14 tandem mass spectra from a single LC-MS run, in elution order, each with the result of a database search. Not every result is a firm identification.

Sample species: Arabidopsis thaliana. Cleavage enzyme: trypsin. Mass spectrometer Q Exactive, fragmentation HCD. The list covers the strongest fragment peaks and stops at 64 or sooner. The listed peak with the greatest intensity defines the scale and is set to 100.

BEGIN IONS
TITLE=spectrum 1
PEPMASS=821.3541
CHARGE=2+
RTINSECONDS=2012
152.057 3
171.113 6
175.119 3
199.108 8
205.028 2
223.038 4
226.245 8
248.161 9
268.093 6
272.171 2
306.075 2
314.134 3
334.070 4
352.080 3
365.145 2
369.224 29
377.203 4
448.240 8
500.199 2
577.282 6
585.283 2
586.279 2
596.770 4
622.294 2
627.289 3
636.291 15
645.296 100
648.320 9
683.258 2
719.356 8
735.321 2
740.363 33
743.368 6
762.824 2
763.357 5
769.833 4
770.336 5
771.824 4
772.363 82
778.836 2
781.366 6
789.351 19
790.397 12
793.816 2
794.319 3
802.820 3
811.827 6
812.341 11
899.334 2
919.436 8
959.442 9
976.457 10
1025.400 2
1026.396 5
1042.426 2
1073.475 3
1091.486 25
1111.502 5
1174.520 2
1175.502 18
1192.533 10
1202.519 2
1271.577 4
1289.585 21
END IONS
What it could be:
1. SVADRVDTDM[Oxidation]S[Phospho]PPR [90%]
Modified residues: oxidation on M10 and phosphorylation on S11
Chemical formula: C62H105N20O28PS
Mass error: +4.3 ppm
Bond coverage: 5 of 13
Peak annotations: y1 175.12, y2 272.17, y3 369.22, y5-H3PO4 585.28, y10-H3PO4^2 586.28, y5 683.26, b7 743.37, parent-H3PO4^2 772.36, parent-CH4SO^2 789.35, parent-H2O^2 812.34, y7 899.33, b9 959.44, b11-H3PO4 1175.50

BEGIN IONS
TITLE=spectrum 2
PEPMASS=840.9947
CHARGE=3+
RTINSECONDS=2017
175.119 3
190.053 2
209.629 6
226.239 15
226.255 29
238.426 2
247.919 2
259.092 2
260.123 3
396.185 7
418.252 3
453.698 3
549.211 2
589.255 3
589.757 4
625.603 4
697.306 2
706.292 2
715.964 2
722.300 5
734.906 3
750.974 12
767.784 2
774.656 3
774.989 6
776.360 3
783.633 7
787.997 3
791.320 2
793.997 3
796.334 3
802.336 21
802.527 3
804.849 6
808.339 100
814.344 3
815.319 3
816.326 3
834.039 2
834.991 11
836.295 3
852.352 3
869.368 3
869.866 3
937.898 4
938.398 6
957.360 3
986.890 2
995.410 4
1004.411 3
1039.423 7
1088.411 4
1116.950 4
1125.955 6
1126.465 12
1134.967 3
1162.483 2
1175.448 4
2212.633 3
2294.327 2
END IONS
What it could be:
1. TASSSDHESQFS[Phospho]AAEDEEDSRR [80%]
2. TASSSDHES[Phospho]QFSAAEDEEDSRR [15%]
Peak annotations for the first candidate: y1 175.12, y3^2 209.63, internal EE 259.09, b3 260.12, y6^2 396.19, y3 418.25, y7^2 453.70, b6 549.21, y10^2 589.26, y12-H3PO4^2 697.31, y20^3 783.63, y14-H3PO4^2 804.85, parent-H3PO4^3 808.34, b8 815.32, b8+i 816.33, parent-H2O^3 834.99, y15-H3PO4^2 869.37, y15-H3PO4^2+i 869.87, y16-H3PO4^2 937.90, y16-H3PO4^2+i 938.40, y16^2 986.89, y17-H3PO4^2 995.41, y20-H3PO4^2 1125.96, y20-H3PO4^2+i 1126.47

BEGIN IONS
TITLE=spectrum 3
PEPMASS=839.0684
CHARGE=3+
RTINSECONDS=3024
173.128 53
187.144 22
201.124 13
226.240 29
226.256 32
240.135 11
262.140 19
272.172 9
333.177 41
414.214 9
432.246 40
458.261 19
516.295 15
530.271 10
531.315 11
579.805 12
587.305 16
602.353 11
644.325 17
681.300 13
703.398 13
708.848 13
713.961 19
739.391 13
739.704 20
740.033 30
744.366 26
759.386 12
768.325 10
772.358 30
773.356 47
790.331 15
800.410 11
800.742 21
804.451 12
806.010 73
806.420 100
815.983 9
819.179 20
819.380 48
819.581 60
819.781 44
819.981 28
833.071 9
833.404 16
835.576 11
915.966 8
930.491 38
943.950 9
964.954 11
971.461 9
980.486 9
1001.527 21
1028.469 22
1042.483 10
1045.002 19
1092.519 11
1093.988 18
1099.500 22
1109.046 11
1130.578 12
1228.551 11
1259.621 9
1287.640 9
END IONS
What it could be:
1. SIKEETAGKDVEEAGS[Phospho]TTAVVADK [90%]
2. SIKEETAGKDVEEAGST[Phospho]TAVVADK [10%]
Modified residues: phosphorylation on S16
Chemical formula: C101H172N27O45P
Mass error: +3.8 ppm
Bond coverage: 17 of 23
Peak annotations for the first candidate: a2 173.13, b2 201.12, y2 262.14, y3 333.18, y4 432.25, b4 458.26, b10^2 530.27, y5 531.32, b11^2 579.81, b5 587.31, y6 602.35, b12^2 644.33, y7 703.40, b13^2 708.85, b14^2 744.37, b7 759.39, y22^3 772.36, y8 804.45, parent-H2O^3 833.07, parent-H2O^3+i 833.40, y19-H3PO4^2 915.97, y10-H3PO4 930.49, b19-H3PO4^2 943.95, y19^2 964.95, y20-H3PO4^2 980.49, y11-H3PO4 1001.53, y10 1028.47, b20^2 1042.48, y21-H3PO4^2 1045.00, y21^2 1093.99, y11 1099.50, y22-H3PO4^2 1109.05, y12-H3PO4 1130.58, y12 1228.55, y13-H3PO4 1259.62, b12 1287.64

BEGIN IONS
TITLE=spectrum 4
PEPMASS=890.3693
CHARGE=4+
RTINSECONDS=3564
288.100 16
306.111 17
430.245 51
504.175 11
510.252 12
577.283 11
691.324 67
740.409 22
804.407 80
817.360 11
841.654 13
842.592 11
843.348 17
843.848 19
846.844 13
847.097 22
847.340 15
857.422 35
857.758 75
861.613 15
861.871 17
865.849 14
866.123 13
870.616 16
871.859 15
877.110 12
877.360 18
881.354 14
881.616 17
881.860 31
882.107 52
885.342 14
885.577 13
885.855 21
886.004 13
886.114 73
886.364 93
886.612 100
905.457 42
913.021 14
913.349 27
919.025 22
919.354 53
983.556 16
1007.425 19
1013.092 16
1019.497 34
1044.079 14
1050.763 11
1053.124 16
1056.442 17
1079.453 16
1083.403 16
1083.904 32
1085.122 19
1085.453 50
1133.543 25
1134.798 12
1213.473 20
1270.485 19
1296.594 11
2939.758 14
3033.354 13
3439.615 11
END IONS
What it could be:
1. GTM[Oxidation]SESSC[Carbamidomethyl]GGGHGS[Phospho]PIHQSTGGPYNNTINM[Oxidation]PWK [55%]
2. GTM[Oxidation]SESS[Phospho]C[Carbamidomethyl]GGGHGSPIHQSTGGPYNNTINM[Oxidation]PWK [10%]
3. GTM[Oxidation]SES[Phospho]SC[Carbamidomethyl]GGGHGSPIHQSTGGPYNNTINM[Oxidation]PWK [10%]
4. GTM[Oxidation]SESSC[Carbamidomethyl]GGGHGSPIHQS[Phospho]TGGPYNNTINM[Oxidation]PWK [5%]
Peak annotations for the first candidate: b3-H2O 288.10, b3 306.11, y3 430.25, b5-H2O 504.18, y8^2 510.25, y4 577.28, y5 691.32, y6-CH4SO 740.41, y6 804.41, b26^3 885.34, parent-H2O^4 885.86, parent-NH3^4 886.11, parent-NH3^4+i 886.36, parent-NH3^4+2i 886.61, y7 905.46, b27^3 919.03, b27^3+i 919.35, y28^3 1013.09, y8 1019.50, b22^2 1083.40, b22^2+i 1083.90, y30^3 1085.12, y30^3+i 1085.45, y9 1133.54, b24^2 1213.47, b25^2 1270.49, y10 1296.59

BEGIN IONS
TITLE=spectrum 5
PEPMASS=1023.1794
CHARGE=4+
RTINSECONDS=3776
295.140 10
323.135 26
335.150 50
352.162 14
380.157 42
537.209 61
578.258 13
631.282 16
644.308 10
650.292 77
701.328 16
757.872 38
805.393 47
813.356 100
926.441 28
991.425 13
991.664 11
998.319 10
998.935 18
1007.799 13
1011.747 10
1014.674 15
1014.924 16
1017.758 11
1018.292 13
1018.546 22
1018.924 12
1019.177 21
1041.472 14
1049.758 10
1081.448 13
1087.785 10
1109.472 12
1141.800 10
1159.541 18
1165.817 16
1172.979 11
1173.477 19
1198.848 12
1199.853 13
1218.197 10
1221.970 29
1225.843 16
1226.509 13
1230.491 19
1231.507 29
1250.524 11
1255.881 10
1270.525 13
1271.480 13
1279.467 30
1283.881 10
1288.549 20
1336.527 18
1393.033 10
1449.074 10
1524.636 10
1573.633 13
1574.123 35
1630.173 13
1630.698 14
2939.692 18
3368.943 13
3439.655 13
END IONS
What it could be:
1. EPGGGPTARPQEQNIDGC[Carbamidomethyl]TARDS[Phospho]ESEDNDLYLSDC[Carbamidomethyl]R [35%]
2. EPGGGPTARPQEQNIDGC[Carbamidomethyl]TARDSES[Phospho]EDNDLYLSDC[Carbamidomethyl]R [35%]
3. EPGGGPTARPQEQNIDGC[Carbamidomethyl]T[Phospho]ARDSESEDNDLYLSDC[Carbamidomethyl]R [15%]
Peak annotations for the first candidate: b4-H2O 323.14, y2 335.15, b5-H2O 380.16, y4 537.21, y9^2 578.26, b13-H2O^2 644.31, y5 650.29, b14-H2O^2 701.33, b15-H2O^2 757.87, b9-H2O 805.39, y6 813.36, y7 926.44, parent-NH3^4 1018.92, parent-NH3^4+i 1019.18, y8 1041.47, y28^3 1141.80, b12-H2O 1159.54, y20-H3PO4^2 1172.98, y20-H3PO4^2+i 1173.48, y20^2 1221.97, y21-H3PO4^2 1230.49, y31^3 1231.51, y32^3 1250.52, y10 1270.53, y21^2 1279.47, y34^3 1288.55, y23^2 1393.03, b29-H2O^2 1573.63, b29-NH3^2 1574.12, b30-H2O^2 1630.17

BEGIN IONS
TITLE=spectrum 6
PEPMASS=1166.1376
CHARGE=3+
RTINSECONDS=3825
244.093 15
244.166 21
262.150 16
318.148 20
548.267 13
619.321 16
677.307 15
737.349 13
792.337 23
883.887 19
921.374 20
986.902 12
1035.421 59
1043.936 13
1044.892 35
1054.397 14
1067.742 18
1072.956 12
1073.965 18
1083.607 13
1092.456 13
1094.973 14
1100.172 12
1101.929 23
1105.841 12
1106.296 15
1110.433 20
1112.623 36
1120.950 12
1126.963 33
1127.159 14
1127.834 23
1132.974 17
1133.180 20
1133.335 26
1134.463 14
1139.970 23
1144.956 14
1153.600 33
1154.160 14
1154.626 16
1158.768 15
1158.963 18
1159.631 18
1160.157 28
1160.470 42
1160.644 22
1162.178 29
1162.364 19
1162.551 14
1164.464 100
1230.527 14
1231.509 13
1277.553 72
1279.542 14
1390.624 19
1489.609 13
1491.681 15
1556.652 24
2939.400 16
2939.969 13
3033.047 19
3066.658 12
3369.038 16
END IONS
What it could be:
1. FENEADETRTS[Phospho]NATDDETLIENEDESDQAK [40%]
2. FENEADETRTSNAT[Phospho]DDETLIENEDESDQAK [30%]
3. FENEADETRT[Phospho]SNATDDETLIENEDESDQAK [15%]
4. FENEADET[Phospho]RTSNATDDETLIENEDESDQAK [5%]
Peak annotations for the first candidate: y5 548.27, y6 677.31, y7 792.34, y8 921.37, y9 1035.42, b18-H2O^2 1044.89, b9 1092.46, b19-NH3^2 1101.93, b19^2 1110.43, parent-NH3^3 1160.47, y10 1164.46, y11 1277.55, y12 1390.62, y13 1491.68

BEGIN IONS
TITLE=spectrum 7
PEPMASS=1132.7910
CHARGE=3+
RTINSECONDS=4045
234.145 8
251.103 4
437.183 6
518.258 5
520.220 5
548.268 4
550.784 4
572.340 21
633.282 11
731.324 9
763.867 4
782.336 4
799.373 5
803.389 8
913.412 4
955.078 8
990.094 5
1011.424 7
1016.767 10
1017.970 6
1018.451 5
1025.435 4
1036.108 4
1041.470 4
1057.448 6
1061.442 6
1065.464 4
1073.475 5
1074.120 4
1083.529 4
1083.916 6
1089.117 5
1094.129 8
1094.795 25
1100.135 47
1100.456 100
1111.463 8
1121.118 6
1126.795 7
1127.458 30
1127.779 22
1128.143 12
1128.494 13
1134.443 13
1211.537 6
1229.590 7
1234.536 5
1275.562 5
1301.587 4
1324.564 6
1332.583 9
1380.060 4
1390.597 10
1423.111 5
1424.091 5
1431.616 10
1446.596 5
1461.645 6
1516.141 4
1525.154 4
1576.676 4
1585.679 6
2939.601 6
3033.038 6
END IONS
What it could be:
1. SYWT[Phospho]DNEEEESRDTISM[Oxidation]VSQNNHNEASK [70%]
2. SYWTDNEEEES[Phospho]RDTISM[Oxidation]VSQNNHNEASK [15%]
Peak annotations for the first candidate: y2 234.15, b2 251.10, b3 437.18, b4-H3PO4 520.22, y5 548.27, y13^2 731.32, y7-NH3 782.34, y7 799.37, y8 913.41, y9 1041.47, y19-NH3^2 1073.48, parent-H3PO4^3 1100.14, parent-CH4SO^3 1111.46, parent-H2O^3 1126.80, y10 1128.49, y22^2 1275.56, y23^2 1332.58, y25-H3PO4^2 1431.62, y13 1461.65

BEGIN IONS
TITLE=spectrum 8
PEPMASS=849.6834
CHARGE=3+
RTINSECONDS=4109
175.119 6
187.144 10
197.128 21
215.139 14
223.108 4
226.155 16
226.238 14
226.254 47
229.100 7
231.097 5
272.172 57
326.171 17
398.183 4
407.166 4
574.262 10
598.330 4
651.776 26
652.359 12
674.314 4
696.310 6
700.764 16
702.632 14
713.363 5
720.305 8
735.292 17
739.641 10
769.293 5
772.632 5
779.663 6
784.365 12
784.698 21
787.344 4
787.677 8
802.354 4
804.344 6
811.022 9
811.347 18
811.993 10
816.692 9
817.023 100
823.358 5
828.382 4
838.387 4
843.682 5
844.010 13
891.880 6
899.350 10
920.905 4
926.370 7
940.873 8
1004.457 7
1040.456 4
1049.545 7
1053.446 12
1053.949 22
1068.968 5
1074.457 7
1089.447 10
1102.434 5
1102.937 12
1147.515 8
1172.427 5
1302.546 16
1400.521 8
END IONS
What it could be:
1. ITEPKT[Phospho]PYHPMMDDDGSLS[Phospho]PR [90%]
2. ITEPKT[Phospho]PYHPMMDDDGS[Phospho]LSPR [5%]
Modified residues: phosphorylation on T6 and phosphorylation on S19
Chemical formula: C102H161N27O41P2S2
Mass error: +0.9 ppm
Bond coverage: 11 of 20
Peak annotations for the first candidate: y1 175.12, a2 187.14, b2-H2O 197.13, b2 215.14, internal PK 226.16, internal PM 229.10, internal TE 231.10, y2 272.17, b3-H2O 326.17, internal PYH 398.18, internal PKT[Phospho] 407.17, b9^2 574.26, y6-H3PO4 598.33, y12-H3PO4^2 651.78, b6-H3PO4 652.36, y6 696.31, y12^2 700.76, y7-H3PO4 713.36, y13-H3PO4^2 720.31, y18^3 735.29, y13^2 769.29, internal PKT[Phospho]PYH 804.34, y20^3 811.99, parent-H3PO4^3 817.02, y8-H3PO4 828.38, parent-H2O^3 843.68, parent-NH3^3 844.01, y15^2 899.35, y8 926.37, y16-H3PO4^2 940.87, b9-H3PO4 1049.55, y18-H3PO4^2 1053.45, y18-H3PO4^2+i 1053.95, y10-H3PO4 1074.46, b19-H3PO4^2 1089.45, y18^2 1102.43, y18^2+i 1102.94, b9 1147.52, y10 1172.43, y12-H3PO4 1302.55, y12 1400.52

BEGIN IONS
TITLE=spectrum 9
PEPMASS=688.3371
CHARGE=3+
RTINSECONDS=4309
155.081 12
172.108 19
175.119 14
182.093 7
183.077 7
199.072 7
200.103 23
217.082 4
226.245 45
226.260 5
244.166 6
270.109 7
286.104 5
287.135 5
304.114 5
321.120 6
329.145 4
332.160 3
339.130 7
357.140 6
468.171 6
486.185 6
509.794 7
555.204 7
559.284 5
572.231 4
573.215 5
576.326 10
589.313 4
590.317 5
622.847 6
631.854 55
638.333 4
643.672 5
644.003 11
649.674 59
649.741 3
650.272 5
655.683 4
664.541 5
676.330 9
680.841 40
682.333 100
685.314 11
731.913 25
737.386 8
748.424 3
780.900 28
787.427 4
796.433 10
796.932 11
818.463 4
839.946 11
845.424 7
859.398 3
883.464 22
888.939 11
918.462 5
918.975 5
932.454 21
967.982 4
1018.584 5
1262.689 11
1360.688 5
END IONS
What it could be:
1. QASSESLPFSLNKGS[Phospho]FKR [98%]
Modified residues: phosphorylation on S15
Chemical formula: C87H140N25O31P
Mass error: +0.5 ppm
Bond coverage: 8 of 17
Peak annotations: a2 172.11, y1 175.12, b2-H2O 182.09, b2-NH3 183.08, internal SE-H2O 199.07, b2 200.10, internal SE 217.08, b3-NH3 270.11, internal SSE-H2O 286.10, b3 287.14, internal SSE 304.11, y5-NH3^2 329.15, internal PFS 332.16, b4-NH3 357.14, b5-NH3 486.19, y9-H3PO4^2 509.79, internal PFSLN 559.28, b6-H2O 572.23, b6-NH3 573.22, y5-H3PO4 576.33, y11-H3PO4^2 631.85, parent-H3PO4^3 655.68, y11^2 680.84, parent-H2O^3 682.33, b7-H2O 685.31, y13-H3PO4^2 731.91, y12^2 737.39, y13^2 780.90, y14-H3PO4^2 796.43, y14-H3PO4^2+i 796.93, y7-H3PO4 818.46, y15-H3PO4^2 839.95, y14^2 845.42, y16-H3PO4^2 883.46, y15^2 888.94, y17-H3PO4^2 918.98, y16^2 932.45, y17^2 967.98, y9-H3PO4 1018.58, y11-H3PO4 1262.69, y11 1360.69

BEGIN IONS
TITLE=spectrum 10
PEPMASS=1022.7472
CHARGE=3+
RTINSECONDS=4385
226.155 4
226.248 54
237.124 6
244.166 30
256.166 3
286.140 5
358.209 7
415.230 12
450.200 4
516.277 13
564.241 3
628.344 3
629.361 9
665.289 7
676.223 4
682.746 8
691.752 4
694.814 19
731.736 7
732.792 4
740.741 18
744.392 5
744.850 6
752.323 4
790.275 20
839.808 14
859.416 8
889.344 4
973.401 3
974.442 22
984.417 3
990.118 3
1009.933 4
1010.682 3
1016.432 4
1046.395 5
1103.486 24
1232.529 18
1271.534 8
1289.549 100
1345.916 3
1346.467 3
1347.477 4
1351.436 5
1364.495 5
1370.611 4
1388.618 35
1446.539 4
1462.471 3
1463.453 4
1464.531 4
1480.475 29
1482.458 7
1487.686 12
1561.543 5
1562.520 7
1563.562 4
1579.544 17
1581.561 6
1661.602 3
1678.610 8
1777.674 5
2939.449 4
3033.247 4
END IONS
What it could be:
1. TYNANTSSS[Phospho]DDDEVVVGEEDDDLTGNPK [50%]
2. TYNANTSS[Phospho]SDDDEVVVGEEDDDLTGNPK [45%]
Peak annotations for the first candidate: y2-H2O 226.16, a2 237.12, y2 244.17, internal VVG 256.17, internal VGE 286.14, y3 358.21, y4 415.23, b4 450.20, y5 516.28, b5 564.24, y6 629.36, b6 665.29, y13^2 694.81, y7 744.39, b7 752.32, y8 859.42, y9 974.44, y10 1103.49, y11 1232.53, y12-H2O 1271.53, y12 1289.55, b12 1351.44, y13-H2O 1370.61, y13 1388.62, b13-H2O 1462.47, b13-NH3 1463.45, b13 1480.48, y14 1487.69, b14-H2O 1561.54, b14-NH3 1562.52, b14 1579.54, b15 1678.61, b16 1777.67

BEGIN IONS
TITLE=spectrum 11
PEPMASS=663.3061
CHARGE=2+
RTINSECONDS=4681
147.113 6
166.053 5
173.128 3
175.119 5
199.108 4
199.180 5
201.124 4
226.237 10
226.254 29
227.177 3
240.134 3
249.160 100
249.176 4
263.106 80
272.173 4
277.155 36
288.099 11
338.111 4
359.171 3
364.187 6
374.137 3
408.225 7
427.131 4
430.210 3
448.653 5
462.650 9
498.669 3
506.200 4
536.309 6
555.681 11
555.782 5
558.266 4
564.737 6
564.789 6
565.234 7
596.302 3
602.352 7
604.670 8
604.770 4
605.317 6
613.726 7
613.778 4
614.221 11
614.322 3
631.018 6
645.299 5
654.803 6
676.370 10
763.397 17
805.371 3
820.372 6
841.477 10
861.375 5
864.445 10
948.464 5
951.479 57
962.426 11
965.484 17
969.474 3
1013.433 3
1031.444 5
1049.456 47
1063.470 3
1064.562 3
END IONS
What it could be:
1. YLSTSAS[Phospho]FLEK [75%]
2. YLSTS[Phospho]ASFLEK [25%]
Peak annotations for the first candidate: y1 147.11, internal LS-CO 173.13, internal LS 201.12, a2 249.16, b2 277.16, b3 364.19, y4 536.31, parent-H3PO4^2 614.32, y6-H3PO4 676.37, y7-H3PO4 763.40, y7 861.38, y8-H3PO4 864.45, y9-H3PO4 951.48, y8 962.43, y9-H2O 1031.44, y9 1049.46, y10-H3PO4 1064.56

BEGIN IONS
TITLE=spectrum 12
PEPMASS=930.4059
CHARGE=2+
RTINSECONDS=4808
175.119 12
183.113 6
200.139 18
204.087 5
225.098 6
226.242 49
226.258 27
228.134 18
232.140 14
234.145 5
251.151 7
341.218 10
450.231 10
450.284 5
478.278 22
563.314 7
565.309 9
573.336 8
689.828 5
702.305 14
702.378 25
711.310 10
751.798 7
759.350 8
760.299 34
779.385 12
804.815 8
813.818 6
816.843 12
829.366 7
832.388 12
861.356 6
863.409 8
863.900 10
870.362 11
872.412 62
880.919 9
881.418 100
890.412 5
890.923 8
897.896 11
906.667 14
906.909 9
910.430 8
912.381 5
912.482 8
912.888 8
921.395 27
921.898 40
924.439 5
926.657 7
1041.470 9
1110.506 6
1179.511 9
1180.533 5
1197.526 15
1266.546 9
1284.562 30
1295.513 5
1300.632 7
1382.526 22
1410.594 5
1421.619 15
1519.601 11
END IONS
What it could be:
1. NLLHSSS[Phospho]MMSEISSTR [85%]
2. NLLHSS[Phospho]SMMSEISSTR [15%]
Modified residues: phosphorylation on S7
Chemical formula: C71H123N22O30PS2
Mass error: +1.0 ppm
Bond coverage: 10 of 15
Peak annotations for the first candidate: y1 175.12, a2 200.14, internal HS 225.10, b2 228.13, internal LH 251.15, b3 341.22, y4 450.23, a4 450.28, b4 478.28, y5 563.31, b5 565.31, y13-H3PO4^2 711.31, y13^2 760.30, y7 779.39, y14^2 816.84, parent-H3PO4^2 881.42, y8 910.43, parent-H2O^2 921.40, parent-NH3^2 921.90, y9 1041.47, y11-H3PO4 1197.53, y12-H3PO4 1284.56, y12 1382.53, y13-H3PO4 1421.62, y13 1519.60

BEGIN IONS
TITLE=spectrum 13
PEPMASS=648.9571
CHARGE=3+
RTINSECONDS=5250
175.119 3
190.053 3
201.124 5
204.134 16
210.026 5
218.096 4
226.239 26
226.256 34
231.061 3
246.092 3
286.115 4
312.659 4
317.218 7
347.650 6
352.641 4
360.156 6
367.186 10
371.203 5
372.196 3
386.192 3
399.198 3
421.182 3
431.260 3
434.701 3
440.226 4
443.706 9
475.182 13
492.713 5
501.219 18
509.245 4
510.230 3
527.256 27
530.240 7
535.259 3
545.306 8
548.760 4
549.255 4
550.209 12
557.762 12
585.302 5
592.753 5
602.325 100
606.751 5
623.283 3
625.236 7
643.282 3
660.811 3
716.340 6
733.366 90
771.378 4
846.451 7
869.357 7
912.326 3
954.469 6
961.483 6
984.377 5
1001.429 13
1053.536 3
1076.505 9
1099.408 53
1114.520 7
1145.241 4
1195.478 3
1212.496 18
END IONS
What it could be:
1. KQNSS[Phospho]PFDDLMGNNLGK [75%]
2. KQNS[Phospho]SPFDDLMGNNLGK [25%]
Peak annotations for the first candidate: y2 204.13, internal DD 231.06, internal GNN 286.12, b6-H3PO4^2 312.66, y3 317.22, b6-H2O^2 352.64, internal PFD 360.16, y7^2 367.19, b3 371.20, b7-H3PO4^2 386.19, internal GNNL 399.20, y4 431.26, b4-H2O 440.23, b8-H3PO4^2 443.71, internal PFDD 475.18, b9-H3PO4^2 501.22, b5-H3PO4 527.26, y10-NH3^2 530.24, y5 545.31, b9^2 550.21, b10-H3PO4^2 557.76, y6-NH3 585.30, y6 602.33, b10^2 606.75, b11-H3PO4^2 623.28, b5 625.24, parent-NH3^3 643.28, y12^2 660.81, y7-NH3 716.34, y7 733.37, b7-H3PO4 771.38, y8 846.45, b7 869.36, y9 961.48, b8 984.38, b9-H3PO4 1001.43, y10 1076.51, b9 1099.41, b10-H3PO4 1114.52, b10-NH3 1195.48, b10 1212.50

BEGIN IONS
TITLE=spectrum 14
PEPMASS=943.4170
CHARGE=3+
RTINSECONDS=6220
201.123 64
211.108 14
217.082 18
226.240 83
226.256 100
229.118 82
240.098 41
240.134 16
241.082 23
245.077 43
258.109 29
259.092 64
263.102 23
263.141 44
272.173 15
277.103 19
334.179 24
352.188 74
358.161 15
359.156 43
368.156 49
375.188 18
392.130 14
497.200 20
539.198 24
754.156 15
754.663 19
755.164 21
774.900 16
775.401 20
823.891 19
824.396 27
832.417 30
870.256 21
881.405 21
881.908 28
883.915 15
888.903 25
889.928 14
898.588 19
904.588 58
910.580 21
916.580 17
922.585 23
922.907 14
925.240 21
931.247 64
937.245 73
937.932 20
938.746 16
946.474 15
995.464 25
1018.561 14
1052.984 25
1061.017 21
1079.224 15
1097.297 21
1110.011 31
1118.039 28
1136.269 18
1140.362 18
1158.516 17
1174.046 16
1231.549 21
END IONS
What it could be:
1. [Gln->pyro-Glu]-QQQENNNDLDS[Phospho]FFNSVSRPSSVPR [20%]
2. [Gln->pyro-Glu]-QQQENNNDLDSFFNSVSRPSS[Phospho]VPR [20%]
3. [Gln->pyro-Glu]-QQQENNNDLDSFFNSVSRPS[Phospho]SVPR [15%]
4. [Gln->pyro-Glu]-QQQENNNDLDSFFNS[Phospho]VSRPSSVPR [15%]
Peak annotations for the first candidate: b2 240.10, y2 272.17, b3 368.16, b4 497.20, y14-H3PO4^2 774.90, y14-H3PO4^2+i 775.40, y14^2 823.89, y14^2+i 824.40, y15-H3PO4^2 832.42, y15^2 881.41, y15^2+i 881.91, y16^2 937.93, y17-H3PO4^2 946.47, y17^2 995.46